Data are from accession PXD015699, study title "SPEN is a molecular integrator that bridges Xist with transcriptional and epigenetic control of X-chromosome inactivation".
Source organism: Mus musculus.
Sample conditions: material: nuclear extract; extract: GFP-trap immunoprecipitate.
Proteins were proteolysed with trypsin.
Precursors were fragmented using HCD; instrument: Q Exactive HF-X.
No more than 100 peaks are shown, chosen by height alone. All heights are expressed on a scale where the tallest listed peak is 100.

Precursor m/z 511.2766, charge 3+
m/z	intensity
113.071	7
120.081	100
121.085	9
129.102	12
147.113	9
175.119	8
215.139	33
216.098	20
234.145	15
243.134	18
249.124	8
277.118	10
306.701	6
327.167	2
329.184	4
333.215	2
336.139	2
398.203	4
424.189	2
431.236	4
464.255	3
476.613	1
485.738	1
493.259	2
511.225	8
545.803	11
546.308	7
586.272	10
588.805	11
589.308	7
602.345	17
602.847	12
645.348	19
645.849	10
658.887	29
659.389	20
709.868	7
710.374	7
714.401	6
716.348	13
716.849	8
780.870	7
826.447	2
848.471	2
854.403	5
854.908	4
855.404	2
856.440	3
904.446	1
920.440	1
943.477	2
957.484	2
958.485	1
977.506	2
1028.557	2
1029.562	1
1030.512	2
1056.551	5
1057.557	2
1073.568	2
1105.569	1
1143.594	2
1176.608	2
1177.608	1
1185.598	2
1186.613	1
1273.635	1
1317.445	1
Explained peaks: {"147.11": "y1 +K", "234.15": "y2 +S", "333.22": "y3 +V", "464.26": "y4 +M", "848.47": "y7 +LRD", "977.51": "y8 +E", "1105.57": "y9 +Q", "1176.61": "y10 +A", "588.81": "y10++", "645.35": "y11++ +L", "709.87": "y12++ +E", "243.13": "b2 +LE", "129.10": "y1-H2O", "215.14": "a2", "589.31": "y10++ isotope", "645.85": "y11++ isotope", "710.37": "y12++ isotope", "1177.61": "y10 isotope"}
Suggested sequence: LELAQELRDMVSK
Assignment confidence: firm
PTMs: none; Molecular formula: C65H114N18O22S; Calculated monoisotopic mass: 1530.8076 Da; Error: +0.3 ppm; Share of listed intensity explained: 30%; Bond coverage: 10 of 12; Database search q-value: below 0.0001; Organism: Mus musculus